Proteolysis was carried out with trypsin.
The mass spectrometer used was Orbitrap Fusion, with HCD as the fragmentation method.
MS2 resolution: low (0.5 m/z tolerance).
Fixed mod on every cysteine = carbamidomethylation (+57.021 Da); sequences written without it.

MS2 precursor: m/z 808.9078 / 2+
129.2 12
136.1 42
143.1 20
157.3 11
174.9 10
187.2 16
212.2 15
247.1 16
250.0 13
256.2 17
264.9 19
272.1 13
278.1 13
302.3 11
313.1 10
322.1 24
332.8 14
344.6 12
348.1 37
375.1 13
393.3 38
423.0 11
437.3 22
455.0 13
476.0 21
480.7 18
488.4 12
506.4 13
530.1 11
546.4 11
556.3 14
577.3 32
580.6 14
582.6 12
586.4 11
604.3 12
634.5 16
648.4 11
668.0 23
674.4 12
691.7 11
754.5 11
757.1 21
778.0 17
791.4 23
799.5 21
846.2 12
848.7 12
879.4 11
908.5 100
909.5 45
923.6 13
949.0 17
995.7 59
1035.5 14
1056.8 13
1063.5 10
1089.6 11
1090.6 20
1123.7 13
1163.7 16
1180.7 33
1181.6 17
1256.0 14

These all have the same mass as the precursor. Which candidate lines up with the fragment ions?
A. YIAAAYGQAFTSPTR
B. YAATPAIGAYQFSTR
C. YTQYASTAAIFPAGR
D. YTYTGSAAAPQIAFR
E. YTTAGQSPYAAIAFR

E.

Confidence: confident, 99%
Marked peaks: 393.3 is y(3); 506.4 is y(4); 577.3 is y(5); 648.4 is y(6); 908.5 is y(8); 455.0 is y(8)²⁺; 995.7 is y(9); 1123.7 is y(10); 1180.7 is y(11); 437.3 is b(4); 488.4 is y(4)-H2O; 247.1 is b(2)-H2O; 348.1 is b(3)-H2O; 604.3 is b(6)-H2O; 909.5 is y(8)+i; 1181.6 is y(11)+i